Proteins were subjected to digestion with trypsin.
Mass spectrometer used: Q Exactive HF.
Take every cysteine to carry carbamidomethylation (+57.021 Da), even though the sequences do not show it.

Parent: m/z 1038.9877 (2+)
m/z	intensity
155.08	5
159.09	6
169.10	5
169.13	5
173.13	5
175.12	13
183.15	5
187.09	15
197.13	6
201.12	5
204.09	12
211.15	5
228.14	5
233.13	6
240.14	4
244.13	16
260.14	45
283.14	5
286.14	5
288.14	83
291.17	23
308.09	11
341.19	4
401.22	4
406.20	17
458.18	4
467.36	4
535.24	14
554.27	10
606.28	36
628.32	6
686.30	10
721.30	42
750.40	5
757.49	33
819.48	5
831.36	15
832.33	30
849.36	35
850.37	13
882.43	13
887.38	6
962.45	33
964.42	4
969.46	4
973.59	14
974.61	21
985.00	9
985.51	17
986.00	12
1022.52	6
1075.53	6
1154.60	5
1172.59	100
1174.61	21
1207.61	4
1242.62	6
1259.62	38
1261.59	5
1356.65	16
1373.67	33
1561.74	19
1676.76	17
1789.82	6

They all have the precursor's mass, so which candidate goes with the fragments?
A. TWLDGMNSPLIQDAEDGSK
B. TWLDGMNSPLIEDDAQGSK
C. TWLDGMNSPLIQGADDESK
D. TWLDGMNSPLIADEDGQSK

The peptide is TWLDGMNSPLIQDAEDGSK (A). For the b and y ions, the match counts are 16 for A, 12 for B, 13 for C and 11 for D.

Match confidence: very strong, 99%
Peaks accounted for: 159.09 imm. W, 183.15 internal PL-CO, 211.15 internal PL, 260.14 a2, 286.14 internal LDG, 288.14 b2, 291.17 y3, 401.22 b3, 406.20 y4, 535.24 y5, 606.28 y6, 686.30 b6-H2O, 721.30 y7, 831.36 y8-H2O, 832.33 y8-NH3, 849.36 y8, 887.38 b8-H2O, 962.45 y9, 1075.53 y10, 1154.60 y11-H2O, 1172.59 y11, 1259.62 y12, 1373.67 y13, 1561.74 y15, 1676.76 y16, 1789.82 y17